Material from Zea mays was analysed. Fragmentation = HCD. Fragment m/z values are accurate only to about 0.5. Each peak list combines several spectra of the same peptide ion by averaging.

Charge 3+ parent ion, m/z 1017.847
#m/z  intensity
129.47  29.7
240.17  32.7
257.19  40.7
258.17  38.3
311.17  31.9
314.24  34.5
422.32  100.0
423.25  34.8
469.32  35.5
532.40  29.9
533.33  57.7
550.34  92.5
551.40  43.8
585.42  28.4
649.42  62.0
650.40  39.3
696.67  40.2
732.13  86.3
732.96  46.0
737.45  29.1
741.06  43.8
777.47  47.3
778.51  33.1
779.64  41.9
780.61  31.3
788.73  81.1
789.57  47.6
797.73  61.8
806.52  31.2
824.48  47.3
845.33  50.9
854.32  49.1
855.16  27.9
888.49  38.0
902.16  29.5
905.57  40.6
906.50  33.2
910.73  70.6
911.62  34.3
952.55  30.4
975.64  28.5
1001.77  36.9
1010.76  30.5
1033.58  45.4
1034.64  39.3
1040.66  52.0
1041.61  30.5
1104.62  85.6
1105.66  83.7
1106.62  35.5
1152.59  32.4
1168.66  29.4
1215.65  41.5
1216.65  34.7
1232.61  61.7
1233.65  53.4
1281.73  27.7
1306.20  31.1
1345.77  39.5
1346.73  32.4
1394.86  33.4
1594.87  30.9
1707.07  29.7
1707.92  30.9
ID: ANQGASQPRPEQESILLQAQQQVQM[+15.9949]QK
Match probability: 0.99
PTMs: oxidation on M25 | Theoretical neutral mass: 3050.5203 Da | Explained intensity: 42% | Bonds covered: 12 of 26
Labelled peaks: [(257.19, "y2-H2O"), (314.24, "b3"), (422.32, "y3"), (423.25, "y3 iso1"), (532.40, "y4-H2O"), (550.34, "y4"), (551.40, "y4 iso1"), (649.42, "y5"), (737.45, "b8-NH3"), (741.06, "b14^2"), (777.47, "y6"), (797.73, "b15^2"), (854.32, "b16^2"), (905.57, "y7"), (910.73, "b17^2"), (1033.58, "y8"), (1104.62, "y9"), (1232.61, "y10"), (1233.65, "y10 iso1"), (1345.77, "y11"), (1346.73, "y11 iso1"), (1707.07, "b16"), (1707.92, "b16 iso1")]